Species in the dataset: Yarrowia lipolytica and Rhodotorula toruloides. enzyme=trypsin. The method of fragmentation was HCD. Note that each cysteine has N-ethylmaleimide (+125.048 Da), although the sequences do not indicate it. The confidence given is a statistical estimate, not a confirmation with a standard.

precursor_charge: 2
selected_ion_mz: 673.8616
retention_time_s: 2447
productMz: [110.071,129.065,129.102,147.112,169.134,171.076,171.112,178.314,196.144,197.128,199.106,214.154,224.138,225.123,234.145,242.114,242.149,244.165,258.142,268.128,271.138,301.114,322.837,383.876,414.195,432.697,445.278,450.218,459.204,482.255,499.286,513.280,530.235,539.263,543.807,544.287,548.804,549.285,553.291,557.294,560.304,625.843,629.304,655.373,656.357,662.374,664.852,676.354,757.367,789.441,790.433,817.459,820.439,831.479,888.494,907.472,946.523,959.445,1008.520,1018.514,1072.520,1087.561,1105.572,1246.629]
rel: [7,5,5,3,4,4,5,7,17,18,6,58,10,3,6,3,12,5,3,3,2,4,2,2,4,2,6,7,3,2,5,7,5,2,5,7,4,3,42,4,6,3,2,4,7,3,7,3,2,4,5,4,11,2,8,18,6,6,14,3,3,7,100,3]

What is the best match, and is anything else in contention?
1) QIPTSGTLVSESK, almost certain, 99%

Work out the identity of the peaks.
147.112 (y1), 234.145 (y2), 450.218 (y4), 549.285 (y5), 662.374 (y6), 820.439 (y8), 907.472 (y9), 1008.520 (y10), 1105.572 (y11), 553.291 (y11^2), 242.149 (b2), 129.102 (y1-H2O), 1087.561 (y11-H2O), 544.287 (y11-H2O^2), 224.138 (b2-H2O), 225.123 (b2-NH3), 214.154 (a2), 664.852 (parent-H2O^2), 171.112 (internal-PT-CO), 199.106 (internal-PT), 557.294 (internal-PTSGTL)

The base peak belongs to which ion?
At m/z 1105.572: y11, corresponding to the last 11 residues (PTSGTLVSESK), charge 1+.